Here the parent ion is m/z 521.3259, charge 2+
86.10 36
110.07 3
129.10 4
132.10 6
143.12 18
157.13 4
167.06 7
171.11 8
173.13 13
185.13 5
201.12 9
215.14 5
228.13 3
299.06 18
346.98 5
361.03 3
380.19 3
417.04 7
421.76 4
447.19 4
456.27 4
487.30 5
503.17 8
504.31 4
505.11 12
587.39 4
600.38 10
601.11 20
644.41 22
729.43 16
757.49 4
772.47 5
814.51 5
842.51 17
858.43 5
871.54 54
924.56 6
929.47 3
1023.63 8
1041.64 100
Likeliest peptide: AVGGLGSIIRV [99%]
Modifications: none; Molecular formula: C46H84N14O13; Calculated monoisotopic mass: 1040.6342 Da; Matched intensity: 55%; Backbone bonds with an ion: 6 of 10; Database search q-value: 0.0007; Protein: Actin-related protein 2/3 complex subunit 5-like protein (ARPC5L, Q9BPX5); Protein's organism: Homo sapiens; Residues whose order the peaks leave open: A1-V2, S7-R10
Interpreted peaks: imm. L/I (86.10); a2 (143.12); b2 (171.11); b3 (228.13); y5 (587.39); y6 (644.41); y7 (757.49); y8 (814.51); y9 (871.54); b10 (924.56); prec (1041.64)

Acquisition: The sample comes from Homo sapiens. Sample details: run type: fraction series; strain: SK-N-MC expressing HLA-A*02:01; material: cells; health: Ewing sarcoma; treatment: untreated; extract: HLA class I peptides (bb7.2 immunoprecipitation); fraction: 8. The workflow contained no protease digestion step. The measurements were made on Orbitrap Fusion.